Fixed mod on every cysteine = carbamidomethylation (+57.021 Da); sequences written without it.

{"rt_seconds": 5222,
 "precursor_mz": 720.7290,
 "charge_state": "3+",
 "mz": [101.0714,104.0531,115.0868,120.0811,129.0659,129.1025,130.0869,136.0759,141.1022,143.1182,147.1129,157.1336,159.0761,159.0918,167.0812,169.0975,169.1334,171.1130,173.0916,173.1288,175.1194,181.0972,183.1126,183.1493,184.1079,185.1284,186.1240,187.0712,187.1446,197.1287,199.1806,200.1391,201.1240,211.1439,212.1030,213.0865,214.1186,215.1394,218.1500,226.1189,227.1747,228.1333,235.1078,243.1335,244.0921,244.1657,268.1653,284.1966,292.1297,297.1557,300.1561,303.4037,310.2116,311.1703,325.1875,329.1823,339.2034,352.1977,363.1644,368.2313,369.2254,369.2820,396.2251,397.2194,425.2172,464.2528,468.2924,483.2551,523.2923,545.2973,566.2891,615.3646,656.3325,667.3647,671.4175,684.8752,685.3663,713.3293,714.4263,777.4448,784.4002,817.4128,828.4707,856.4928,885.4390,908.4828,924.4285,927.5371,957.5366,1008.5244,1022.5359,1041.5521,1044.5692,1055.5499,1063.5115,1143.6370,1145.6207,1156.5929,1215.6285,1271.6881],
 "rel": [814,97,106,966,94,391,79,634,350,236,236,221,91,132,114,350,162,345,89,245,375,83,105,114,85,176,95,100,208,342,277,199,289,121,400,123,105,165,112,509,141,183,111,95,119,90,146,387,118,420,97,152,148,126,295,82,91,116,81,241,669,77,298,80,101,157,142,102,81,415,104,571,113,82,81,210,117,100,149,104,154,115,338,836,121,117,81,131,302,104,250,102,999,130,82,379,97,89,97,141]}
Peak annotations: y1 +R (175.12) | y3 +PP (369.23) | y4 +V (468.29) | y5 +F (615.36) | y6 +V (714.43) | y7 +N (828.47) | y8 +V (927.54) | b2 +VP (197.13) | b3 +I (310.21) | b8 (777.44) | b9 +M (908.48) | b10 +N (1022.54) | y3-NH3 (352.20) | b12-H2O (1215.63) | a2 (169.13) | internal PAV (268.17) | internal VAE (300.16) | internal PNV (311.17) | internal PAVA (339.20) | imm(M) (104.05) | imm(F) (120.08)
First choice: VPIPAVAEMNPNVNVFVPPR (confidence 99%)
Formula: C99H158N26O26S | Monoisotopic mass: 2159.1561 Da | Mass error: +4.2 ppm | Matched intensity: 24% | Bonds covered: 12 of 19 | Source protein: Immunoglobulin heavy constant mu (Ighm, P01872) | Location: 101-120 | Precursor neutral mass: 2159.165 Da | Cleavage: one end was not made by the enzyme

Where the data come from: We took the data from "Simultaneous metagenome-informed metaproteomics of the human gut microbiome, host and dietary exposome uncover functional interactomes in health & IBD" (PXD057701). The study covers Homo sapiens and Mus musculus. Protease: trypsin. Which fragmentation method? HCD.